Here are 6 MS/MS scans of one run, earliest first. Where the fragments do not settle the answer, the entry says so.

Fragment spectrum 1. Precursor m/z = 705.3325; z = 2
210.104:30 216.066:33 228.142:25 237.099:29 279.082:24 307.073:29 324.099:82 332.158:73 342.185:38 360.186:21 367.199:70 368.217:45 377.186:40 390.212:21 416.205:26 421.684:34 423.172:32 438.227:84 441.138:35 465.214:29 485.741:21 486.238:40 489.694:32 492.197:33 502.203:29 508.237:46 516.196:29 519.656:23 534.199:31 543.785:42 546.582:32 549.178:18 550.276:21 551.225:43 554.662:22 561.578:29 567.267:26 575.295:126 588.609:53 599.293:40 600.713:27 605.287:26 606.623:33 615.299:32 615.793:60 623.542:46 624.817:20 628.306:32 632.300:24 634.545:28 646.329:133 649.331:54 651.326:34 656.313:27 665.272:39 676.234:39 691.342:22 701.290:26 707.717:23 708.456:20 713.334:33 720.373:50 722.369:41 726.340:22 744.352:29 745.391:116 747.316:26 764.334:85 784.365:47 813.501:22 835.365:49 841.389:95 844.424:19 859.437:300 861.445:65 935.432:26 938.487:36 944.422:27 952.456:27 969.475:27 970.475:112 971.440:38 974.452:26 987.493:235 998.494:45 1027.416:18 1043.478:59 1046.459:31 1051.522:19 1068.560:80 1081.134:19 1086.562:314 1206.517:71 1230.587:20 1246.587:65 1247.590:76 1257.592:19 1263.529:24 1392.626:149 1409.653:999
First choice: YC(cam)VQNVAHAYGK (likely)
Assigned peaks:
y3+	367.199
y4+	438.227
y5+	575.295
y6+	646.329
y7+	745.391
y8+	859.437
y9+	987.493
y10+	1086.562
y10++	543.785
y11+	1246.587
b2+	324.099
b3+	423.172
b4+	551.225
b5+	665.272
b6+	764.334
b7+	835.365
b9+	1043.478
b10+	1206.517
b11+	1263.529
y9-NH3+	970.475
y9-NH3++	485.741
y11-NH3++	615.299
b4-NH3+	534.199
b6-NH3+	747.316
precursor+	1409.653
internal C(cam)VQN	502.203
y11+ isotope	1247.590

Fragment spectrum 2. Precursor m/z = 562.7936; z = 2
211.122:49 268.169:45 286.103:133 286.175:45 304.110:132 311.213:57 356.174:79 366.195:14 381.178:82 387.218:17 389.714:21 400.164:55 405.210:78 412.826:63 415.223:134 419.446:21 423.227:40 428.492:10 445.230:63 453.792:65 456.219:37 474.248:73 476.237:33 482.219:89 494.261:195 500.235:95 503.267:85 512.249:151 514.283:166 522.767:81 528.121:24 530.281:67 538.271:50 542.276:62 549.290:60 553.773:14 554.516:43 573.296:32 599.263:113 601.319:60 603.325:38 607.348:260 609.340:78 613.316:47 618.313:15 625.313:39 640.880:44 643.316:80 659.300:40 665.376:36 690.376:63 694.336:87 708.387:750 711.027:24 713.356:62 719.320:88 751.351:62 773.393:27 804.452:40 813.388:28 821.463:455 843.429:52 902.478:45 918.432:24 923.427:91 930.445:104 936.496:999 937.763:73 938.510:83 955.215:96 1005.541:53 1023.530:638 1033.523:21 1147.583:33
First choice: TSDITLAEFK (near certain)
Assigned peaks:
y3+	423.227
y4+	494.261
y5+	607.348
y6+	708.387
y7+	821.463
y8+	936.496
y9+	1023.530
b3+	304.110
y3-H2O+	405.210
y6-H2O+	690.376
y7-NH3+	804.452
y9-H2O+	1005.541
y9-H2O++	503.267
b3-H2O+	286.103
b5-H2O+	500.235
b6-H2O+	613.316
b8-H2O+	813.388
internal TLA	286.175

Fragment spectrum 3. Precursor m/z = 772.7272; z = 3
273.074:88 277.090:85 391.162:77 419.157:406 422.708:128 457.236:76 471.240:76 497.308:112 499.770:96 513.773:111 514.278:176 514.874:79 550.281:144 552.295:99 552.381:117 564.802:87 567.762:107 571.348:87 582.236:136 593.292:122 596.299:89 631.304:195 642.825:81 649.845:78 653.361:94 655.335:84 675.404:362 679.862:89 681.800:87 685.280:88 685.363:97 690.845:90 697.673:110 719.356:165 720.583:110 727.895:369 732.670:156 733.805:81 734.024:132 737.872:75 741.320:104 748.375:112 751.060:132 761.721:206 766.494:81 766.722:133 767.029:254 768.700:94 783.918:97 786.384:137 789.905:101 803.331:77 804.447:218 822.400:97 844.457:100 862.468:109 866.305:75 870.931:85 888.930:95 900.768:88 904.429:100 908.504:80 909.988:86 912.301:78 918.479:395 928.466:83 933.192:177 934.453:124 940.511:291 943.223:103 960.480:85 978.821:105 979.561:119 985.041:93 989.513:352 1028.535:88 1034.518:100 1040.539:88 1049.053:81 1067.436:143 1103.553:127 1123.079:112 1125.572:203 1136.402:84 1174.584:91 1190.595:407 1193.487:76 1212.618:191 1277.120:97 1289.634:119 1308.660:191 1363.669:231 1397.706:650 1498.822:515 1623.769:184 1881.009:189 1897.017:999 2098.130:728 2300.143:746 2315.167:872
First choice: AM(ox)EAPIRQIVSN(deam)AGGEGSVVVSK (long shot) or AM(ox)EAPIRQ(deam)IVSNAGGEGSVVVSK (long shot) or AM(ox)EAPIRQIVSNAGGEGSVVVSK at M+1 (long shot) or AM(ox)EAPIR(cit)QIVSNAGGEGSVVVSK (long shot)
Assigned peaks (first sequence):
y7+	675.404
y8+	804.447
y10+	918.479
y11+	989.513
y13++	596.299
y17++	844.457
y20++	985.041
y21+	2098.130
y22++	1123.079
b4+	419.157
b8++	457.236
b9++	513.773
b11+	1212.618
y19-NH3+	1881.009
y19-H2O++	940.511
y21-H2O++	1040.539
b12-H2O++	655.335
b13-H2O++	690.845
b14-H2O++	719.356
b15-NH3++	748.375
b16-H2O+	1623.769
b19-NH3++	934.453
a4+	391.162
precursor-H2O+++	766.722

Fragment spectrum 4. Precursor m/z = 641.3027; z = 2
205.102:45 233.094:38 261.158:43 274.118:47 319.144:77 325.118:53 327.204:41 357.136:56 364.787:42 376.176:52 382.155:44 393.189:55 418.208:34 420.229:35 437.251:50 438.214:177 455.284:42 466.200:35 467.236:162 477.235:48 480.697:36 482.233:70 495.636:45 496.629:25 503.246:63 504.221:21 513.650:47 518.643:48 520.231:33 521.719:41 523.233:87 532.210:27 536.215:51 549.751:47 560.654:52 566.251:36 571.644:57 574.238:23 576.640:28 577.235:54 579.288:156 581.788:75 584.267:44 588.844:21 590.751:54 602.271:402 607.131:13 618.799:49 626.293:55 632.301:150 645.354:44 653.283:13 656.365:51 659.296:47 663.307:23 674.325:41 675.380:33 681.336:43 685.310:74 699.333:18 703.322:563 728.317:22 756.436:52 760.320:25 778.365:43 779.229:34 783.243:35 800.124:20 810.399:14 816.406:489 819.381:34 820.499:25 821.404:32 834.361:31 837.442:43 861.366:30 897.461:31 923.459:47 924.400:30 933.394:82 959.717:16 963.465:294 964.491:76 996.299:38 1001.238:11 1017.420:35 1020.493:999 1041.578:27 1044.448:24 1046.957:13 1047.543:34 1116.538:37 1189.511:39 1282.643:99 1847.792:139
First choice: (cam)-GFGFITPEDGGK (likely)
Assigned peaks:
y3+	261.158
y4+	376.176
y6+	602.271
y7+	703.322
y8+	816.406
y9+	963.465
y9++	482.233
y10+	1020.493
b3+	319.144
b4+	466.200
b5+	579.288
y6-H2O+	584.267
y7-H2O+	685.310
a4+	438.214
precursor-H2O++	632.301

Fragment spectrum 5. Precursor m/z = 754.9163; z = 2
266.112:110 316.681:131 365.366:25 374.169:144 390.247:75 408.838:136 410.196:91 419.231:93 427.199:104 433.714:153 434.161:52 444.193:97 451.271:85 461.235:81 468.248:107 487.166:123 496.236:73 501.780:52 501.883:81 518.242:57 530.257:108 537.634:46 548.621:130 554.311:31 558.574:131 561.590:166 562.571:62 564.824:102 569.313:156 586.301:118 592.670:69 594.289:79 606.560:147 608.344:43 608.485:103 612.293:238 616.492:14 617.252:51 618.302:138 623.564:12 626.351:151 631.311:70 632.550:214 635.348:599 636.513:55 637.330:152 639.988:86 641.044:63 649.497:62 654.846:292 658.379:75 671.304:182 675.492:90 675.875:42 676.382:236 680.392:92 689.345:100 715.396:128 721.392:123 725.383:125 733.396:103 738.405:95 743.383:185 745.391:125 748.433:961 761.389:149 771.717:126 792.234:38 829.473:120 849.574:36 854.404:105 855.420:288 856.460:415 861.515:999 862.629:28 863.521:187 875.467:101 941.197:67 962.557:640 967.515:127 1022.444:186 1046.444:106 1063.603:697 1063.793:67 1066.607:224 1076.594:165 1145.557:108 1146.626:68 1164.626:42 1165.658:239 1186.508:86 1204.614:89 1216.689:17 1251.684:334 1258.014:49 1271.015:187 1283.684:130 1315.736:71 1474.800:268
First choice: SAVSTTTILPSYIR (near certain)
Assigned peaks:
y3+	451.271
y5+	635.348
y6+	748.433
y7+	861.515
y8+	962.557
y9+	1063.603
y11+	1251.684
y11++	626.351
y12++	675.875
b8+	761.389
y10-H2O+	1146.626
b8-H2O+	743.383
b9-H2O+	856.460
internal LPSY	461.235

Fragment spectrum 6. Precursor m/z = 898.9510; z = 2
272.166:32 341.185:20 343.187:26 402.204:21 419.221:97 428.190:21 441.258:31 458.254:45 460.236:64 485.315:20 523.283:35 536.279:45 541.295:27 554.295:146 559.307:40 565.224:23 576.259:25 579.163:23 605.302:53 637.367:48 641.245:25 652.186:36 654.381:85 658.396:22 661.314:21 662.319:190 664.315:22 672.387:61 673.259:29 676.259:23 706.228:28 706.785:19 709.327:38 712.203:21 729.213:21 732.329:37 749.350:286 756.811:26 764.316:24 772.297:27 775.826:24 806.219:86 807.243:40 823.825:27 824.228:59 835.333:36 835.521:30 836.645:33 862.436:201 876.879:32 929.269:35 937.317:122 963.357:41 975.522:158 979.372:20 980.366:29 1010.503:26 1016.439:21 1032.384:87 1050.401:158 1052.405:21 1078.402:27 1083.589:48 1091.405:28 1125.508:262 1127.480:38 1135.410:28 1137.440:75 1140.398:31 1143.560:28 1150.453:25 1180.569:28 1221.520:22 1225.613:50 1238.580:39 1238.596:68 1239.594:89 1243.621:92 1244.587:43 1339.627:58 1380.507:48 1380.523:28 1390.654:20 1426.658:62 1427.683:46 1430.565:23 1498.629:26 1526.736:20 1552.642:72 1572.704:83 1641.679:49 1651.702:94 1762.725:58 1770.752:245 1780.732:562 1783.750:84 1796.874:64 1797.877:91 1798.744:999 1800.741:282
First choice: TAVVSTIN(deam)GDANVPFYK (likely)
Assigned peaks:
y4+	554.295
y9+	1010.503
y10+	1125.508
y11+	1238.596
y12+	1339.627
y13+	1426.658
b5+	458.254
b6+	559.307
b7+	672.387
b13+	1243.621
y4-H2O+	536.279
y12-H2O++	661.314
b6-H2O+	541.295
b7-H2O+	654.381
b13-H2O+	1225.613
y11+ isotope	1239.594

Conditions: Digest: trypsin. The mass spectrometer was timsTOF Pro.